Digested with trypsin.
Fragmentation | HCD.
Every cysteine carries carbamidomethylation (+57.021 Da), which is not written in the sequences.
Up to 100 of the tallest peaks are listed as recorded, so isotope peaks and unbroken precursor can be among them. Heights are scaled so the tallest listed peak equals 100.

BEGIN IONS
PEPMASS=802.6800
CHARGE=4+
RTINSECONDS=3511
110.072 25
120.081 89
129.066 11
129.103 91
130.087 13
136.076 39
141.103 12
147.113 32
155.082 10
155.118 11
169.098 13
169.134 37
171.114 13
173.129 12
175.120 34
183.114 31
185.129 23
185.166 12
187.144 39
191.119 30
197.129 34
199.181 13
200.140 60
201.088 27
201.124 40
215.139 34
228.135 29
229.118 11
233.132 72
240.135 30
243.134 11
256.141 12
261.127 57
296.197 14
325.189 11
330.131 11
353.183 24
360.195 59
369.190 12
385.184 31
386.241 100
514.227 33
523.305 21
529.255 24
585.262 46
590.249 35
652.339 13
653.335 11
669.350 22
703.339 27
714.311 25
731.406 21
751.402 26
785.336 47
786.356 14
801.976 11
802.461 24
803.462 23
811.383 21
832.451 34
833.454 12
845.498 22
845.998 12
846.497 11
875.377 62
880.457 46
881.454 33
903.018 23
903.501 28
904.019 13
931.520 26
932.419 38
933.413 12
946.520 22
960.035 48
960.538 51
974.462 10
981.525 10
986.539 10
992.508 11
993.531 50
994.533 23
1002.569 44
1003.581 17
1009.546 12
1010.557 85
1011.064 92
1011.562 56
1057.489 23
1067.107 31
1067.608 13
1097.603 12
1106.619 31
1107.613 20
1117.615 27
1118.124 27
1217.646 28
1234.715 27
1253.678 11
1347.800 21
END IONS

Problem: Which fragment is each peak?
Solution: 147.113 is y1 | 386.241 is y4 | 523.305 is y5 | 652.339 is y6 | 751.402 is y7 | 880.457 is y8 | 993.531 is y9 | 1106.619 is y10 | 1234.715 is y11 | 1347.800 is y12 | 845.498 is y16^2 | 903.018 is y17^2 | 960.035 is y18^2 | 1010.557 is y19^2 | 1067.107 is y20^2 | 1117.615 is y21^2 | 261.127 is b2 | 360.195 is b3 | 590.249 is b5 | 703.339 is b6 | 875.377 is b8 | 974.462 is b9 | 129.103 is y1-H2O | 130.087 is y1-NH3 | 200.140 is y2-H2O | 201.124 is y2-NH3 | 197.129 is b2-CH4SO | 296.197 is b3-CH4SO | 811.383 is b8-CH4SO | 1057.489 is b10-H2O | 233.132 is a2 | 240.135 is internal PAA | 330.131 is internal VDD | 110.072 is imm. H | 845.998 is y16^2 M+1 | 846.497 is y16^2 M+2 | 881.454 is y8 M+1 | 960.538 is y18^2 M+1 | 994.533 is y9 M+1 | 1011.064 is y19^2 M+1 | 1011.562 is y19^2 M+2 | 1067.608 is y20^2 M+1 | 1107.613 is y10 M+1 | 1118.124 is y21^2 M+1

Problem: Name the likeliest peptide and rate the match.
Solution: {"M[Oxidation]LVDDIGDVTITNDGATILKLLEVEHPAAK": "high, 99%"}

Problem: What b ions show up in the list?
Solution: b2, b3, b5, b6, b8 and b9.